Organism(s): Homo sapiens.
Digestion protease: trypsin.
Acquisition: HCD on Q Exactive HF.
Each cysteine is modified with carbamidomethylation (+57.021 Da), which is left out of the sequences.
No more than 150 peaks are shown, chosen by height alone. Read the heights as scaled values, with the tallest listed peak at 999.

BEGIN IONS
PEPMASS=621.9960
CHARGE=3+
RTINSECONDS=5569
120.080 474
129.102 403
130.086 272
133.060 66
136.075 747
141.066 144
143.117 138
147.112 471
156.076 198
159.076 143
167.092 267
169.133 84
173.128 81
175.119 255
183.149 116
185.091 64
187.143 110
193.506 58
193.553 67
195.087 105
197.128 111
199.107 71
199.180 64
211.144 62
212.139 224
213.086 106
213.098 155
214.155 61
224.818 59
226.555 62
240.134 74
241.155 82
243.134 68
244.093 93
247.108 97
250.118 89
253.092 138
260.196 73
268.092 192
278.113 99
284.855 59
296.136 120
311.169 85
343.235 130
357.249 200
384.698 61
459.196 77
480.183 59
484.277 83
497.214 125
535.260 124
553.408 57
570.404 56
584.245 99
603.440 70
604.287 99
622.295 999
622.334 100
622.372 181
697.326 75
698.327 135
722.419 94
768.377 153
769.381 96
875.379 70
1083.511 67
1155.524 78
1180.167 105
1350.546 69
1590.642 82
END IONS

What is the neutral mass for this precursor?
The neutral mass is 1862.966 Da, from (m/z − 1.00728) × 3.

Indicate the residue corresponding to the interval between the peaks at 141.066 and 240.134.
The two peaks differ by 99.068; this matches valine (V), residue mass 99.068.

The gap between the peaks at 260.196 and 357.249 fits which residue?
Measured gap 97.053 versus residue mass 97.053: a match to proline (P).

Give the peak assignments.
120.080: F immonium | 129.102: y1-H2O | 130.086: y1-NH3 | 136.075: Y immonium | 141.066: b1 | 147.112: y1 | 212.139: a2 | 240.134: b2 | 260.196: y2 | 296.136: int. TGH | 357.249: y3 | 459.196: int. TGHY | 497.214: int. PFHD | 535.260: b5 | 698.327: b6 | 722.419: y6

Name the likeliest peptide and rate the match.
1. [+26.0157]-NVTGHYISPFHDIPLK: 90%

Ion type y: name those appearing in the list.
y1, y2, y3 and y6.

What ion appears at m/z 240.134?
m/z 240.134 is labelled b2, which refers to the first 2 residues (NV), charge 1+.

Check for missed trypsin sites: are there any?
No missed cleavages.